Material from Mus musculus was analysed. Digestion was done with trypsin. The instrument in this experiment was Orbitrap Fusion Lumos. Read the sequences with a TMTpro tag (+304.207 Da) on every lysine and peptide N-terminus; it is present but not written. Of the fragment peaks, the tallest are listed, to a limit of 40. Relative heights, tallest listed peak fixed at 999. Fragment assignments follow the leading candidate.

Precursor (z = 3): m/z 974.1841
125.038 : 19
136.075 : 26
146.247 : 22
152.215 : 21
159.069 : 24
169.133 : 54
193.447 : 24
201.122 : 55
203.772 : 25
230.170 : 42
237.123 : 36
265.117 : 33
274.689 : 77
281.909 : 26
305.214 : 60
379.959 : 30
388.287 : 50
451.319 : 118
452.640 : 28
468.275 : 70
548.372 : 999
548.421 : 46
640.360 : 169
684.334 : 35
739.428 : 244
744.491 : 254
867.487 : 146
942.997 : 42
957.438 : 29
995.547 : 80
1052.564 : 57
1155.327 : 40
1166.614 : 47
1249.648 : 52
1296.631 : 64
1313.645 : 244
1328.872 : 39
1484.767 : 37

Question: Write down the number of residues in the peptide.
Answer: Its length is 22 residues.

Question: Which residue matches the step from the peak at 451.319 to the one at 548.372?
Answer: The match is proline (P): gap 97.053, residue mass 97.053.

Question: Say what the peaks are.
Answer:
451.319	y1 +K
548.372	y2 +P
274.689	y2++
744.491	y4 +PV
468.275	b1 +Y
640.360	b3 +TA
739.428	b4 +V
867.487	b5 +Q
995.547	b6 +Q
1052.564	b7 +G
1166.614	b8 +N
1313.645	b9 +M(+15.99)
1249.648	b9-CH4SO
201.122	internal-VT
237.123	internal-TY-CO
265.117	internal-TY
136.075	imm. Y
305.214	cleaved tag

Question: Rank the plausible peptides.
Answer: YTAVQQGNM(+15.99)AVTVTYGGDPVPK
P(correct): 0.99
Runners-up: -

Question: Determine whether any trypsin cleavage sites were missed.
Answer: The peptide contains none.

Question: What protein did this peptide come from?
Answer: Filamin-C (Flnc, Q8VHX6), residues 933 to 954.

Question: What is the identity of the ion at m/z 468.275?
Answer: mz=468.275; ion=b1; description=the first residue (Y), charge 1+

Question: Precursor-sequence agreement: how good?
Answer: The computed m/z is 974.1839; the error is therefore +0.3 ppm.